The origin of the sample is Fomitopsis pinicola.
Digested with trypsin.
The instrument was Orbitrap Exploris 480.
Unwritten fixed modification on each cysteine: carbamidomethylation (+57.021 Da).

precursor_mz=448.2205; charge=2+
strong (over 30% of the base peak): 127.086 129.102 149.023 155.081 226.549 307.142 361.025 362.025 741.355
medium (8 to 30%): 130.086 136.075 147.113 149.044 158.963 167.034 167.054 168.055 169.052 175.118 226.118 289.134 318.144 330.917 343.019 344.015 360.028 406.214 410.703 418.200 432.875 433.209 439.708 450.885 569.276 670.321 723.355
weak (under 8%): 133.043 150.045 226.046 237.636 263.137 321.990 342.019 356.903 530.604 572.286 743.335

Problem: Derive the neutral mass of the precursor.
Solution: 894.426 Da; that is (m/z − 1.00728) times 2.

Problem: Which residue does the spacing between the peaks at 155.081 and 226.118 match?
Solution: Measured gap 71.037 versus residue mass 71.037: a match to alanine (A).

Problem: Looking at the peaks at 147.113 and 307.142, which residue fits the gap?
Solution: Gap 160.029: cysteine (C) with carbamidomethylation, residue mass 160.031.

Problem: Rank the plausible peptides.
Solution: GPATYVCK (99%)

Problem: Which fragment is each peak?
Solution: a2 (127.086), y1-H2O (129.102), y1-NH3 (130.086), immonium C(cam) (133.043), immonium Y (136.075), y1 (147.113), b2 (155.081), b3 (226.118), y2-H2O (289.134), y2 (307.142), y3 (406.214), y7-H2O++ (410.703), internal PATY (433.209), precursor-NH3++ (439.708), y4 (569.276), y5 (670.321), y6 (741.355)